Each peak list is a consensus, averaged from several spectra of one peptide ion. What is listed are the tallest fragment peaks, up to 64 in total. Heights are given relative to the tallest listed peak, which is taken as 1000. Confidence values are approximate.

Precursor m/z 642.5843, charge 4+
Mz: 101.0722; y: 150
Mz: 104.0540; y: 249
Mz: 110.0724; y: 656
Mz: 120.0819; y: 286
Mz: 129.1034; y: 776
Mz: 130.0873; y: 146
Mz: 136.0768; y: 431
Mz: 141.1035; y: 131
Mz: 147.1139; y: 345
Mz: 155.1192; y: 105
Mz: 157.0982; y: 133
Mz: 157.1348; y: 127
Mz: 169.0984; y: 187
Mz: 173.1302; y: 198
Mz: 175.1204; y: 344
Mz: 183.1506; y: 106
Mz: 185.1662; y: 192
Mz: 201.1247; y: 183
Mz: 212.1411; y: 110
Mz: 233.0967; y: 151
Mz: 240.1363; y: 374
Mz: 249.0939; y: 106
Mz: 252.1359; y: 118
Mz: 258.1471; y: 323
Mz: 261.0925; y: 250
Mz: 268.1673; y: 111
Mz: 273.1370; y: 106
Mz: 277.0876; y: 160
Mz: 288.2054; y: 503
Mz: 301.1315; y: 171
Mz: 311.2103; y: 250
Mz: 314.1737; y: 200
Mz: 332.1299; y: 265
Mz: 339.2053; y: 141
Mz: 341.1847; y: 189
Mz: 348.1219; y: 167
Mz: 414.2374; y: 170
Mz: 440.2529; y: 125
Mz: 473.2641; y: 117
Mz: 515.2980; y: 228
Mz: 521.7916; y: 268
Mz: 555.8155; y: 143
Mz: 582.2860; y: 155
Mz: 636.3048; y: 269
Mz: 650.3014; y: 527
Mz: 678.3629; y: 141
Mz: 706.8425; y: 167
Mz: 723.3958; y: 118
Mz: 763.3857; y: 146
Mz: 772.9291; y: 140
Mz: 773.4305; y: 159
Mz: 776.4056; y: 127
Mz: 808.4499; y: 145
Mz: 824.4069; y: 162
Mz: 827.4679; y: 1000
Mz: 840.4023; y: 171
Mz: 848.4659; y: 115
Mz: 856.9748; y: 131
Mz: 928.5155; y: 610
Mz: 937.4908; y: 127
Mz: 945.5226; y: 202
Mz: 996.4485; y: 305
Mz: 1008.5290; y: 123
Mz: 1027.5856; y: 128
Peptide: HYQTEAERFHILPPGIYPDRK 90%
PTMs: none | Molecular formula: C118H175N33O32 | Calculated mass: 2566.3081 Da | Cleavages seen: 9 of 20 | Order not shown by the fragments: H1-Y2, Q3-H10, G15-I16, P18-R20
What each peak is: 101.07 is Q immonium, 110.07 is H immonium, 120.08 is F immonium, 129.10 is y1-H2O, 130.09 is y1-NH3, 136.08 is Y immonium, 147.11 is y1, 252.14 is internal PPG, 268.17 is internal PGI, 273.14 is a2, 301.13 is b2, 473.26 is y8++, 515.30 is y4, 521.79 is y9++, 650.30 is b10++, 678.36 is y5, 706.84 is b11++, 763.39 is b12++, 773.43 is y6-H2O, 848.47 is y7, 945.52 is y8

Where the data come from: The sample originates from Escherichia coli. Fragmentation technique: HCD.